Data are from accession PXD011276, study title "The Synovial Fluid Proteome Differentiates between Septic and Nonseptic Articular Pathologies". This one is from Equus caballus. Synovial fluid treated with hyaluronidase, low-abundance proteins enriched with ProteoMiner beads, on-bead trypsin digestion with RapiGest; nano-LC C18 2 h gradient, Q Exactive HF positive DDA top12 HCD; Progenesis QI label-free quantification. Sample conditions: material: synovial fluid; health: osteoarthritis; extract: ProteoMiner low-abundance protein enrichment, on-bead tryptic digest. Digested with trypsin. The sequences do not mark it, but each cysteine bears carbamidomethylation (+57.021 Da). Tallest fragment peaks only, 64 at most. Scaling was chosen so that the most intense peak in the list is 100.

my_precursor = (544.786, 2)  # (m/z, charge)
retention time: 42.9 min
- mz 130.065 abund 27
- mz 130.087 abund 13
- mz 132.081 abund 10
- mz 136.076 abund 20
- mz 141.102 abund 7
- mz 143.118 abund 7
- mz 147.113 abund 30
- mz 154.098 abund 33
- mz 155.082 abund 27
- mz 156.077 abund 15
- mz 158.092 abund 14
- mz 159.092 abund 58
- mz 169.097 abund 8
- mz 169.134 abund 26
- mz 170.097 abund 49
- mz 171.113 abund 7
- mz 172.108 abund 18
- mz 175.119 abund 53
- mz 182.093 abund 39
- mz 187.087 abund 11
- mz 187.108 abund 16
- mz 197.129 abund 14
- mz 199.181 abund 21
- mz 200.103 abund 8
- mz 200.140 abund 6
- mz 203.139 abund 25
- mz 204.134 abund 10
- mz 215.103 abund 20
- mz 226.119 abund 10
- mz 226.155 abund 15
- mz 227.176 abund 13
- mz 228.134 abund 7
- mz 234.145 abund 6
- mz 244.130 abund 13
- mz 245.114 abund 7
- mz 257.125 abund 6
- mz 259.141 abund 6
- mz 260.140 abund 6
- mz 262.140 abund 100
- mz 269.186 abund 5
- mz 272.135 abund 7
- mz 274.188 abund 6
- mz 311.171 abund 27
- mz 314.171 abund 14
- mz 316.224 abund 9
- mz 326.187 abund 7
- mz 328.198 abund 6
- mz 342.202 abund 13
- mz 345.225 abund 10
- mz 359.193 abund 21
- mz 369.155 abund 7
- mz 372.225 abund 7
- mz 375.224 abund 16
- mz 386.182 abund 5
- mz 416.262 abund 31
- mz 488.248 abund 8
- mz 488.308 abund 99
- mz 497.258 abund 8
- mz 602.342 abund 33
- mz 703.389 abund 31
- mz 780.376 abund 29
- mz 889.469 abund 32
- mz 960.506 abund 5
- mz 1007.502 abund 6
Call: QAWTWAAVR (0.99)
Chemical formula: C51H73N15O12
Monoisotopic mass: 1087.5563 Da
Intensity explained: 29%
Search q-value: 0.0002
From protein: ADAM metallopeptidase with thrombospondin type 1 motif 13 (ADAMTS13, A0A9L0SAN3)
Precursor neutral mass: 1087.557 Da
Residues the ladder does not order: none
What each peak is: 159.092 immonium W | 175.119 y1 | 182.093 b2-H2O | 602.342 y5 | 889.469 y7 | 703.389 y6 | 416.262 y4 | 172.108 a2 | 158.092 y1-NH3 | 345.225 y3 | 200.103 b2 | 369.155 b3-NH3 | 328.198 y3-NH3 | 274.188 y2 | 960.506 y8 | 386.182 b3